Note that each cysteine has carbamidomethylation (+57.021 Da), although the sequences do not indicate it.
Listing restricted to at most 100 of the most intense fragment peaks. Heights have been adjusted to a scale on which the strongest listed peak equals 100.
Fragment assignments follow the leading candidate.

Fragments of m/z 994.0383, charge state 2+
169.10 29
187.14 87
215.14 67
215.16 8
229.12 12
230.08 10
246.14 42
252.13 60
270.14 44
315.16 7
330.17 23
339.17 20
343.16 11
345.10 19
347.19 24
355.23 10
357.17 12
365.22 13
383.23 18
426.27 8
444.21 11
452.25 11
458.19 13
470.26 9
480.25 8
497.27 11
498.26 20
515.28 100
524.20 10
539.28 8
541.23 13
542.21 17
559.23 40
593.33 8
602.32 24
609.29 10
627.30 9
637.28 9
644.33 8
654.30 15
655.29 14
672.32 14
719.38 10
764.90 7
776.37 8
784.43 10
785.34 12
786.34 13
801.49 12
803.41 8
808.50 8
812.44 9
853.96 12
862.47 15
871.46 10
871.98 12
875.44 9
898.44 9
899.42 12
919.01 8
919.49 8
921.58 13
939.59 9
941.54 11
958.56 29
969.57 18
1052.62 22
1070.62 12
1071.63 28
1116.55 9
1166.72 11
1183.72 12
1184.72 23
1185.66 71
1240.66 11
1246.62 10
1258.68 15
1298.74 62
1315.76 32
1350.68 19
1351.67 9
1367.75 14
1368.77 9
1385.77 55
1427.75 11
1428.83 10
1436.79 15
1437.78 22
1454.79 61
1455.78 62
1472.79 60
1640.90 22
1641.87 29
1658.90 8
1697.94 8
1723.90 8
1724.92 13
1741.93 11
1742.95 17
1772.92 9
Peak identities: y2 +LN (246.14); y3 +T (347.19); y9 (958.56); y10 +I (1071.63); y11 +L (1184.72); y12 +M (1315.76); y13 +I (1428.83); y16 +DND (1772.92); b2 +TL (215.14); b3 +D (330.17); b4 +N (444.21); b5 +D (559.23); b6 +I (672.32); b15 (1640.90); b16 +T (1741.93); b16(2+) (871.46); y2-NH3 (229.12); y8-H2O (812.44); y9-NH3 (941.54); y11-H2O (1166.72); y12-NH3 (1298.74); b5-H2O (541.23); b5-NH3 (542.21); b6-H2O (654.30); b6-NH3 (655.29); b7-H2O (785.34); b7-NH3 (786.34); b8-H2O (898.44); b8-NH3 (899.42); b16-H2O (1723.90); b16-NH3 (1724.92); b16-H2O(2+) (862.47); b17-H2O(2+) (919.01); b17-NH3(2+) (919.49); a2 (187.14); int LDN (343.16); int DND (345.10); int LDND (458.19)
Proposed sequence: TLDNDIMLIKLASP[+15.9949]VTLN (prob. 0.75)

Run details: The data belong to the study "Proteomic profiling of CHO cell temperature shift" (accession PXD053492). The sample comes from Cricetulus griseus. Sample details: strain: CHO-K1 (monoclonal antibody producing); material: cells; medium: SFM-II; treatment: temperature shift to 31 °C. Digest: trypsin. Recorded with HCD fragmentation (instrument: Orbitrap Eclipse).